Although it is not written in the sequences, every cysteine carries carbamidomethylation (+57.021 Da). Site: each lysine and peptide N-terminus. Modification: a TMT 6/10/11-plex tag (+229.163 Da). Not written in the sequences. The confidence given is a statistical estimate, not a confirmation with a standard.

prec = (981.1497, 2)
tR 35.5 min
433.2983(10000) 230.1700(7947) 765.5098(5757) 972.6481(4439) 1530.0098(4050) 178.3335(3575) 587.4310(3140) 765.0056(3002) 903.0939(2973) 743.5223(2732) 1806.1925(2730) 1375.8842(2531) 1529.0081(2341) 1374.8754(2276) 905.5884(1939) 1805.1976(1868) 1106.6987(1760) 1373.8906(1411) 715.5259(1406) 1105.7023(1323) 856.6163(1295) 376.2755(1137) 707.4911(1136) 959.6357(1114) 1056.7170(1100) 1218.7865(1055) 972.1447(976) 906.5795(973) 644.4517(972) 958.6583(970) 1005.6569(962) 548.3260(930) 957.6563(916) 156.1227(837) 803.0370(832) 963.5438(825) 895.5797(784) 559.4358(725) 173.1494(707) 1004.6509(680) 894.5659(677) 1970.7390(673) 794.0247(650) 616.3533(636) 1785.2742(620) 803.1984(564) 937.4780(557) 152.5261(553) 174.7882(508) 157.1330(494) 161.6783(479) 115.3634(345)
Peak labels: whole tag (230.1700); y1 (376.2755); y2 (433.2983); y3 (548.3260); a1 (559.4358); b1 (587.4310); b2 (644.4517); b7^2 (707.4911); a3 (715.5259); b3 (743.5223); b8^2 (765.0056); b4 (856.6163); y4 (905.5884); b5 (957.6563); b5+i (958.6583); prec-H2O^2 (972.1447); prec-NH3^2 (972.6481); y5 (1004.6509); b6 (1056.7170); y6 (1105.7023); y6+i (1106.6987); y7 (1218.7865); y9 (1374.8754); y9+i (1375.8842); b8 (1529.0081); b8+i (1530.0098)
Peptide: KGVITVKDGK [near certain, 99%]
Modified residues: only the fixed ones; Explained intensity: 65%; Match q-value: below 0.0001; Protein: 60 kDa heat shock protein, mitochondrial (HSPD1, P10809); Location: 196-205; Neutral mass: 1960.285 Da

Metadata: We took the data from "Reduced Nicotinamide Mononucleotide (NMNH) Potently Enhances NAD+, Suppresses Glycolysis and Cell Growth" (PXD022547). Organism of origin: Homo sapiens. Sample conditions: material: cultured cells. Digestion enzyme: trypsin. Instrument: Orbitrap Fusion Lumos; fragmentation: HCD.